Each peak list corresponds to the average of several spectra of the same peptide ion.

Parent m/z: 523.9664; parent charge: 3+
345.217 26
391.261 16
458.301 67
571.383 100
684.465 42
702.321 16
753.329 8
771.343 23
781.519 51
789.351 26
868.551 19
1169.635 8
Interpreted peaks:
345.217 → y(3)
458.301 → y(4)
571.383 → y(5)
684.465 → y(6)
781.519 → y(7)
391.261 → y(7)^2
868.551 → y(8)
1169.635 → y(11)
702.321 → b(7)
789.351 → b(8)
771.343 → b(8)-18
Likeliest peptide: VSTLDGESPLLIVAR
Estimated probability: 99%
Other candidates: none
Mods: none
Molecular formula: C69H120N18O23
Explained intensity: 98%
Cleavages seen: 7 of 14
Residues the ladder does not order: V1-L4, D5-E7, V13-R15

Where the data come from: The sample derives from Zea mays. The experiment used CID for fragmentation.